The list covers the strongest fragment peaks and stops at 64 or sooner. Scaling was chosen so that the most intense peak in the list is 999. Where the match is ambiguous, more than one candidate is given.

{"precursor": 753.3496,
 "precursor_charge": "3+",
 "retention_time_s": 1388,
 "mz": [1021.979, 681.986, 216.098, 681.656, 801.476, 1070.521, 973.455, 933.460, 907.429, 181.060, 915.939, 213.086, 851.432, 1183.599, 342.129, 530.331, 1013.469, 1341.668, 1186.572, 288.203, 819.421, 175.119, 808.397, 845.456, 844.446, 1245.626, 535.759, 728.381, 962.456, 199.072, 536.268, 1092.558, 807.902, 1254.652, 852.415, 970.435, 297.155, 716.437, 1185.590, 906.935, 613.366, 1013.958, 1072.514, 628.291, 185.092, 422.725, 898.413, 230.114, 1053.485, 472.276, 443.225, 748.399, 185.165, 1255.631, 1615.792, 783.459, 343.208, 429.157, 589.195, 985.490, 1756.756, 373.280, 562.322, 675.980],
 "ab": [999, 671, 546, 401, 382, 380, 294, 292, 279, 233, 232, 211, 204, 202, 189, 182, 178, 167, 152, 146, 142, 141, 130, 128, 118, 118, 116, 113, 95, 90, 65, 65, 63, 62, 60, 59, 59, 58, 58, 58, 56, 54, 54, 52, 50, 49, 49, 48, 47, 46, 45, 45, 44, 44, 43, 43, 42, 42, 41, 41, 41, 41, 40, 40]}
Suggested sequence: SQPDESC[+57.0215]LSALHNSSDLELR
Confidence in the match: very high
Modifications: carbamidomethylation on C7; Calculated monoisotopic mass: 2257.0281 Da; Error: -0.5 ppm; Bonds covered: 14 of 19; From protein: Serine/threonine-protein kinase LMTK2 (LMTK2, Q8IWU2); Location: 1158-1177; Order taken from the database: S1-Q2, C7-L8, S14-D16, L17-E18
Marked peaks: y18^2 (1021.98), y18^3+i (681.99), b2 (216.10), y18^3 (681.66), y9 (1070.52), y17^2 (973.46), y8 (933.46), y16-17^2 (907.43), y16^2 (915.94), internal PD (213.09), y15^2 (851.43), y10 (1183.60), internal PDE (342.13), y4 (530.33), y18-17^2 (1013.47), y12 (1341.67), y2 (288.20), y7 (819.42), y1 (175.12), y9^2 (535.76), b2-17 (199.07), y14^2 (807.90), y11 (1254.65), y16-18^2 (906.94), internal PD-28 (185.09), y9-17 (1053.49), internal PDESC[+57.0215] (589.20)

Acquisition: The biological source of the sample is Homo sapiens. Recorded for this sample: run type: fraction series; strain: MHCC97H; material: cells; health: hepatocellular carcinoma; method: Q Exactive, data-dependent LC-MS/MS; fraction: fraction 24. Note that fragmentation was by HCD.